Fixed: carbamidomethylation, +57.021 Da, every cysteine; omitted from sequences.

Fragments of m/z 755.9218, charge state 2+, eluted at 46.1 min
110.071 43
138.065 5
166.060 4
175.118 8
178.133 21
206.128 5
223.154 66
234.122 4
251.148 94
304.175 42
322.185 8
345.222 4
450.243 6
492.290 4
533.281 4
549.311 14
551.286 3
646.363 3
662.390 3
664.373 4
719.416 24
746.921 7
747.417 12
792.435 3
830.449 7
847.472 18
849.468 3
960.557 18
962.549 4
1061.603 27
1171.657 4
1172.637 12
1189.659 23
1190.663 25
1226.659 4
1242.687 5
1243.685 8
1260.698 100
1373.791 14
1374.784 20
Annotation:
m/z 110.07: imm H
m/z 175.12: y1
m/z 223.15: a2
m/z 251.15: b2
m/z 304.18: b3-H2O
m/z 322.19: b3
m/z 345.22: y3
m/z 450.24: b4
m/z 492.29: y4
m/z 533.28: b5-H2O
m/z 549.31: y5
m/z 551.29: b5
m/z 646.36: b6-H2O
m/z 662.39: y6
m/z 664.37: b6
m/z 719.42: y7
m/z 746.92: prec-H2O^2
m/z 747.42: prec-NH3^2
m/z 792.44: b7
m/z 830.45: y8-NH3
m/z 847.47: y8
m/z 960.56: y9
m/z 1061.60: y10
m/z 1171.66: y11-H2O
m/z 1172.64: y11-NH3
m/z 1189.66: y11
m/z 1190.66: y11+i
m/z 1242.69: y12-H2O
m/z 1260.70: y12
m/z 1373.79: y13
m/z 1374.78: y13+i
First choice: HLAQTLQGLGFGIR (0.99)
Modified residues: none
Chemical formula: C68H111N21O18
Monoisotopic mass: 1509.8416 Da
Precursor mass error: -8.3 ppm
Matched intensity: 92%
Backbone bonds with an ion: 12 of 13
Species: Homo sapiens
Order taken from the database: G12-I13

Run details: Species of origin: Homo sapiens. The digesting enzyme was trypsin. Spectra were acquired by HCD fragmentation.